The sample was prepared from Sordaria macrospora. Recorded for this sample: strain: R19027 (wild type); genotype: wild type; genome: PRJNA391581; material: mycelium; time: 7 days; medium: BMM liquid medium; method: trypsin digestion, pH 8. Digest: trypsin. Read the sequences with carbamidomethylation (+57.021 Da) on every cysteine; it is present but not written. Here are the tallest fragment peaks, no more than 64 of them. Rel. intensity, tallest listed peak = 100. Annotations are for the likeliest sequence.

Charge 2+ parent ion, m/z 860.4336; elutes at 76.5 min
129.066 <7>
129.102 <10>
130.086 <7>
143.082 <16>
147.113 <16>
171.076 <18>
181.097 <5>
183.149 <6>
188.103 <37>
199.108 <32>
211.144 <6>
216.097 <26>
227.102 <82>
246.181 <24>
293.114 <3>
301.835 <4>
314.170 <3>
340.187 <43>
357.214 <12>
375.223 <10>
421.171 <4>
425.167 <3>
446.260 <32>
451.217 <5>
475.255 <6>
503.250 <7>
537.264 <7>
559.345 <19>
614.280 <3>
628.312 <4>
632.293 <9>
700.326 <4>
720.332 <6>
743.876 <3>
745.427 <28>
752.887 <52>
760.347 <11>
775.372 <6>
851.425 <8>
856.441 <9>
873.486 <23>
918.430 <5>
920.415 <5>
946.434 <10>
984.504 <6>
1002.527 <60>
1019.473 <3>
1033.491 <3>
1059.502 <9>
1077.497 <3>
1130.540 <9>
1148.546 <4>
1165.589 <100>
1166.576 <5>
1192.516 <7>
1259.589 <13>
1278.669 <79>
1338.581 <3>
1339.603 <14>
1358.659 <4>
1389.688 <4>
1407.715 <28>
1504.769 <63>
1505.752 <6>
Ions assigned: 147.113 (y1 +K); 246.181 (y2 +V); 375.223 (y3 +E); 446.260 (y4 +A); 559.345 (y5 +L); 745.427 (y6 +W); 873.486 (y7 +Q); 1002.527 (y8 +E); 1165.589 (y9 +Y); 1278.669 (y10 +L); 1407.715 (y11 +E); 1504.769 (y12 +P); 752.887 (y12^2+); 216.097 (b2 +NT); 129.102 (y1-H2O); 130.086 (y1-NH3); 357.214 (y3-H2O); 743.876 (y12-H2O^2+); 425.167 (b4-NH3); 537.264 (b5-H2O); 700.326 (b6-H2O); 188.103 (a2); 851.425 (precursor-H2O^2+); 181.097 (int(TP-H2O)); 199.108 (int(TP)); 227.102 (int(PE)); 293.114 (int(YE)); 314.170 (int(LAE)); 340.187 (int(PEL)); 421.171 (int(YEQ)); 503.250 (int(PELY)); 632.293 (int(PELYE)); 760.347 (int(PELYEQ))
Interpretation: NTPELYEQWLAEVK 0.99
Elemental formula: C79H118N18O25
Theoretical neutral mass: 1718.8516 Da
Error: +0.6 ppm
Intensity explained: 80%
Protein: Aspartate aminotransferase (SMACR_08142, A0A8S8ZH96)
Measured neutral mass: 1718.853 Da